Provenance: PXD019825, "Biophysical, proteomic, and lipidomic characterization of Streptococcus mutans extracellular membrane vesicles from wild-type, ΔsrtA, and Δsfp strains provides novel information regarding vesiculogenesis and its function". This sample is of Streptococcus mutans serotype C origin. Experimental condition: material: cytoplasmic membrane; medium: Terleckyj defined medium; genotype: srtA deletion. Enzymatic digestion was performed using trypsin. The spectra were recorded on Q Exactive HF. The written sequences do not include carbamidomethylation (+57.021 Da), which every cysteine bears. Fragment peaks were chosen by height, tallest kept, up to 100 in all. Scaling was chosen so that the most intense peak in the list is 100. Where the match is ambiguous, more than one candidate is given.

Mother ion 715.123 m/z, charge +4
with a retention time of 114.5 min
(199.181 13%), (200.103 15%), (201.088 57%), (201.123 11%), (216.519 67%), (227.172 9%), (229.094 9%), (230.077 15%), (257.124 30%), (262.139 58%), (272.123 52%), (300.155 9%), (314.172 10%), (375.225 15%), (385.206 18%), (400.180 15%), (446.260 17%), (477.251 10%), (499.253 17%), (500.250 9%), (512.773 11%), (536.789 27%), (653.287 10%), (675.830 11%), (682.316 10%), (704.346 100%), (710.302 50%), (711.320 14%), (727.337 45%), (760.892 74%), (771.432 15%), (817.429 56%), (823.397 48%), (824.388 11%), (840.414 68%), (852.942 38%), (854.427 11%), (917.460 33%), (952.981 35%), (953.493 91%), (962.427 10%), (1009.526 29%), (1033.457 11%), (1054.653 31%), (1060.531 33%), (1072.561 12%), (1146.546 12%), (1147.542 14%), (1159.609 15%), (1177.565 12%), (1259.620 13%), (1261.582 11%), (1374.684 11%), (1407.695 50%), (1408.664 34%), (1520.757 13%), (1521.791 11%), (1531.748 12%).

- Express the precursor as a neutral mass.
  2856.463 Da; that is (m/z − 1.00728) times 4.

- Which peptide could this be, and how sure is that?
  AVDNVNNIIAEALIGYDVRDQQAIDK
P(correct): 99%

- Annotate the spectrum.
  704.346 is y12^2, 953.493 is b9, 760.892 is y13^2, 840.414 is b8, 262.139 is y2, 201.088 is AE internal, 817.429 is y14^2, 272.123 is AEA internal, 710.302 is b7-NH3, 1407.695 is y12, 823.397 is b8-NH3, 727.337 is b7, 852.942 is y15^2, 952.981 is y17^2, 917.460 is y16^2, 257.124 is QQ internal, 1009.526 is y18^2, 536.789 is y9^2, 385.206 is IAEA internal, 446.260 is y4, 499.253 is b5, 375.225 is y3, 230.077 is DN internal, 200.103 is QA internal, 400.180 is b4, 1520.757 is y13, 1072.561 is y9, 675.830 is y11^2, 314.172 is IAE internal, 229.094 is NN internal, 300.155 is AID internal

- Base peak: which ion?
  The annotation at m/z 704.346 is y12^2, which stands for the last 12 residues (GYDVRDQQAIDK), charge 2+.

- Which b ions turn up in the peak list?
  b4, b5, b7, b8 and b9.

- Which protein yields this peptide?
  Enolase (eno, Q8DTS9), residues 67 to 92.